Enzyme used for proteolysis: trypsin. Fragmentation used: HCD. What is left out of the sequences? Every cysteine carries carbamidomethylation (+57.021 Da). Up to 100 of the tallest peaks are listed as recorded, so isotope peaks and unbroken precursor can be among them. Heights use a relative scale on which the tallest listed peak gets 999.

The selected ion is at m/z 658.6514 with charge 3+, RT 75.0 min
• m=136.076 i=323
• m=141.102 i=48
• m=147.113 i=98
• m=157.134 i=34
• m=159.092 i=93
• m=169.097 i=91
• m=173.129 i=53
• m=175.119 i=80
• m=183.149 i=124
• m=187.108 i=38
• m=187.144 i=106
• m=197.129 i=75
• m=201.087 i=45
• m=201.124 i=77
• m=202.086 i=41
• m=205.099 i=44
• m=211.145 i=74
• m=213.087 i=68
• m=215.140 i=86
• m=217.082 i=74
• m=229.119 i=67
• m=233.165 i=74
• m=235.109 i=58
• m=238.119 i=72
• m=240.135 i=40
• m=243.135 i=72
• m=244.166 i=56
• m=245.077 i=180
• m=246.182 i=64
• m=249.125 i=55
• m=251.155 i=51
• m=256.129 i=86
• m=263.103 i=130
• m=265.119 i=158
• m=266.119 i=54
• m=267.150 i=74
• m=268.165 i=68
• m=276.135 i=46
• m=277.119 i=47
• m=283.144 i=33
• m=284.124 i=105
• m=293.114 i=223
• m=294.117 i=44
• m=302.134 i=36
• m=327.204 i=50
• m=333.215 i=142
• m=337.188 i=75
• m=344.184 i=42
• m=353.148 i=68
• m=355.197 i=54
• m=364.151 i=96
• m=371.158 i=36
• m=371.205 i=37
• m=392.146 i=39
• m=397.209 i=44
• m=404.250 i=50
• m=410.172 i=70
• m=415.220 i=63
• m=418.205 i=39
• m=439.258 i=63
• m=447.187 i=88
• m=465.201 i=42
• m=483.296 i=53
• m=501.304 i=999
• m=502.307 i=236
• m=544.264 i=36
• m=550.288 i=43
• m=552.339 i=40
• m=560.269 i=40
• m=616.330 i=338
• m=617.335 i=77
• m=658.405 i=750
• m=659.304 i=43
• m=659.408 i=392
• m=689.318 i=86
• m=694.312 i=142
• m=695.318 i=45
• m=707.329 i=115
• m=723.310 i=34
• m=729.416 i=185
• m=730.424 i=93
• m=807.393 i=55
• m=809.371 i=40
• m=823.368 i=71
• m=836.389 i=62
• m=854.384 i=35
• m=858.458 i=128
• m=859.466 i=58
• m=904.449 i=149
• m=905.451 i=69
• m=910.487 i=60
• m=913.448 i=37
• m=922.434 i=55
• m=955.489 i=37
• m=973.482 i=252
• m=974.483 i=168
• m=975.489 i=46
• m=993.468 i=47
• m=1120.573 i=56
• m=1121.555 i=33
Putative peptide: YEATLEFFDEIDPASVK
Confidence: high, 99%
Molecular formula: C91H132N18O31; Monoisotopic mass: 1972.9306 Da; Error: +0.9 ppm; Intensity explained: 64%; Bonds covered: 14 of 16; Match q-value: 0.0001; Observed mass: 1972.932 Da; Stretches of unproven order: Y1-E2, L5-E6
Fragment assignments:
501.304	y5
616.330	y6
136.076	imm Y
973.482	y9
502.307	y5 iso1
293.114	b2
729.416	y7
245.077	internal DE
974.483	y9 iso1
265.119	a2
333.215	y3
263.103	internal FD
858.458	y8
707.329	b6
187.144	internal TL-CO
284.124	internal DPA
147.113	y1
364.151	b3
730.424	y7 iso1
169.097	internal PA
447.187	b4-H2O
215.140	internal TL
256.129	internal PAS
689.318	b6-H2O
201.124	internal ID-CO
617.335	y6 iso1
197.129	internal TL-H2O
217.082	internal DE-CO
238.119	internal PAS-H2O
243.135	internal LE
410.172	internal FFD
213.087	internal DP
229.119	internal ID
246.182	y2
415.220	internal EATL
836.389	b7-H2O
859.466	y8 iso1
235.109	internal FD-CO
249.125	internal EF-CO
355.197	internal PASV
483.296	y5-H2O
251.155	y5^2
404.250	y4
141.102	internal PA-CO
277.119	internal EF
975.489	y9 iso2
201.087	internal EA
397.209	internal IDPA
294.117	b2 iso1
344.184	internal TLE
465.201	b4
560.269	b5-H2O
392.146	internal FDE
187.108	internal SV
302.134	internal EAT
371.158	internal DPAS
854.384	b7